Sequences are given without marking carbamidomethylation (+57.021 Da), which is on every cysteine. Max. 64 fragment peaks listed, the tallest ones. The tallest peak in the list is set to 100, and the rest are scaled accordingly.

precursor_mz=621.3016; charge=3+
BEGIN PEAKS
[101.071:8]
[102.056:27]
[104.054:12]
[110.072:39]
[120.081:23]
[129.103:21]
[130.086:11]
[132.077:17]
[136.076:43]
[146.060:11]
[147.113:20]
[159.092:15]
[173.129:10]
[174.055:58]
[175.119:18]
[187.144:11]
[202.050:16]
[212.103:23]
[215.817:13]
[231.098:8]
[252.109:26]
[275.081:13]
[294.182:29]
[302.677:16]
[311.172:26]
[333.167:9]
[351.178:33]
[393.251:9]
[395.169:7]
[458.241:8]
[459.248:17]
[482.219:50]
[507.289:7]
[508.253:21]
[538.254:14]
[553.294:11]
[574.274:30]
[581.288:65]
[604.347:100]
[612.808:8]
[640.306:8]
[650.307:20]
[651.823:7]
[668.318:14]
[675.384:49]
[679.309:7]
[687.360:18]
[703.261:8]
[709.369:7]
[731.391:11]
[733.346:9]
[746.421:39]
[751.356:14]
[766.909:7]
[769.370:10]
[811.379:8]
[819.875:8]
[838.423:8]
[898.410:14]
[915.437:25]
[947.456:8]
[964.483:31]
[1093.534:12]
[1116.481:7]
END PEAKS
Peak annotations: 147.113 -> y1 +K | 294.182 -> y2 +F | 393.251 -> y3 +V | 507.289 -> y4 +N | 604.347 -> y5 +P | 302.677 -> y5++ | 675.384 -> y6 +A | 746.421 -> y7 +A | 964.483 -> y8 +W[+31.9898] | 1093.534 -> y9 +E | 252.109 -> b2 +HN | 351.178 -> b3 +V | 482.219 -> b4 +M | 581.288 -> b5 +V | 668.318 -> b6 +S | 769.370 -> b7 +T | 898.410 -> b8 +E | 1116.481 -> b9 +W[+31.9898] | 129.103 -> y1-H2O | 130.086 -> y1-NH3 | 947.456 -> y8-NH3 | 333.167 -> b3-H2O | 650.307 -> b6-H2O | 751.356 -> b7-H2O | 553.294 -> a5 | 212.103 -> int(PN) | 231.098 -> int(TE) | 311.172 -> int(PNV) | 458.241 -> int(PNVF) | 102.056 -> Imm-E | 104.054 -> Imm-M | 110.072 -> Imm-H | 120.081 -> Imm-F | 159.092 -> Imm-W
Candidate peptides:
* HNVMVSTEW[+31.9898]AAPNVFK (high)
Theoretical neutral mass: 1860.8829 Da
Mass error: +0.1 ppm
Backbone bonds with an ion: 14 of 15
Precursor neutral mass: 1860.883 Da
Stretches of unproven order: H1-N2

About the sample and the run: Source organism: Mus musculus. Conditions of this sample: genotype: wild type; health: healthy. Proteins were subjected to digestion with trypsin. The peptide ions were fragmented by HCD; the mass spectrometer was Q Exactive HF-X.